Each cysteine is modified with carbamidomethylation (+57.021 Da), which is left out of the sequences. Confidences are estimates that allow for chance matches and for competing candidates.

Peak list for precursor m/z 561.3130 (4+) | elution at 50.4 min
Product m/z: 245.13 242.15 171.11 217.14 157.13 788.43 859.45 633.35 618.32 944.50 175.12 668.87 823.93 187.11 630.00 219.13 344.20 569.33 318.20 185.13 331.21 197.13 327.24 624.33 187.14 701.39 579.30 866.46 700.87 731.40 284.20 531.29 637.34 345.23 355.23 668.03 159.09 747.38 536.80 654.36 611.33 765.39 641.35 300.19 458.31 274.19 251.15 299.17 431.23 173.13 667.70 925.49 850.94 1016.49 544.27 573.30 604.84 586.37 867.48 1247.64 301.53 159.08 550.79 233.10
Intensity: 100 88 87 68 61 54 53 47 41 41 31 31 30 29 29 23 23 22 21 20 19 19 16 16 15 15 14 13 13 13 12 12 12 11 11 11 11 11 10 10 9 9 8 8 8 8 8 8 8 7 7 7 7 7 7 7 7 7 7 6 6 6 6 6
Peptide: GLAIGLAGWRPAGPHGISAEVGR
Probability correct: 99%
PTMs: none; Calculated mass: 2241.2131 Da; Error: +4.4 ppm; Share of listed intensity explained: 53%; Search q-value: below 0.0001; Precursor neutral mass: 2241.223 Da; Order not fixed by the main ion series: G1-L2, G5-L6, G8-R10, P11-P14, A19-E20, V21-G22
What each peak is: b3 = 242.15; b2 = 171.11; int LA-CO = 157.13; y8 = 788.43; y17 2+ = 859.45; y6 = 618.32; y19 2+ = 944.50; y1 = 175.12; y16 2+ = 823.93; y19 3+ = 630.00; int LA = 185.13; y3 = 331.21; a4 = 327.24; y13 2+ = 624.33; y7 = 731.40; int IGL = 284.20; y5 = 531.29; b4 = 355.23; y20 3+ iso1 = 668.03; immonium W = 159.09; int GLAG = 299.17; y20 3+ = 667.70; y9 = 925.49; y17-NH3 2+ = 850.94; y17 3+ = 573.30; y13 = 1247.64; int SA = 159.08

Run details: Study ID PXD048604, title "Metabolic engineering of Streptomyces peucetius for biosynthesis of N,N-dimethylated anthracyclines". The sample under study is from Streptomyces peucetius subsp. caesius. The digest was prepared with trypsin. For these measurements the instrument was Q Exactive HF and fragmentation was done by HCD.